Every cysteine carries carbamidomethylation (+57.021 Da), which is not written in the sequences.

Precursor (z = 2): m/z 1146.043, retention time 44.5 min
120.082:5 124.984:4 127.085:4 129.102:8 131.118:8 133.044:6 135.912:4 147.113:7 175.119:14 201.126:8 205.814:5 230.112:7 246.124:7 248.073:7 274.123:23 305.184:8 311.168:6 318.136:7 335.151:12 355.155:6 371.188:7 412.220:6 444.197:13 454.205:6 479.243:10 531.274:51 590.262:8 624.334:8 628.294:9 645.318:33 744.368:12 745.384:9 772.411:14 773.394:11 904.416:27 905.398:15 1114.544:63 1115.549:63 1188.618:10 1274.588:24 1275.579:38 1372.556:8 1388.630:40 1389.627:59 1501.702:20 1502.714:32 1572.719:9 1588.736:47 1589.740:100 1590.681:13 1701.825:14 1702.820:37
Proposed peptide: LCSTQLSLNCPLCVNPVCR - near certain, 99%
Mods: only the fixed ones | Molecular formula: C93H159N29O30S4 | Theoretical neutral mass: 2290.0690 Da | Backbone bonds with an ion: 13 of 18 | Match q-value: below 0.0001 | Source protein: Ferrochelatase, mitochondrial (Fech, P22315) | Residues: 393-411 | Measured neutral mass: 2290.071 Da | Residues whose order the peaks leave open: L1-C2, S3-Q5, N9-C10, P16-V17
Labelled peaks:
175.119: y1
335.151: y2
531.274: y4
645.318: y5
744.368: y6
904.416: y7
1114.544: y9
1388.630: y11
1501.702: y12
1588.736: y13
1701.825: y14
274.123: b2
590.262: b5
1274.588: b11
628.294: y5-NH3
444.197: b4-H2O
246.124: a2
201.126: int(LS)
230.112: int(TQ)
248.073: int(CS)
133.044: Imm-C(cam)
1115.549: y9 isotope
1389.627: y11 isotope
1502.714: y12 isotope

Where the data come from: Taxonomy: Mus musculus. Conditions of this sample: material: liver; extract: carbamyl-lysine peptide immunoenrichment. Proteolysis was carried out with trypsin. Spectra were acquired by HCD fragmentation; the instrument was Orbitrap Fusion Lumos.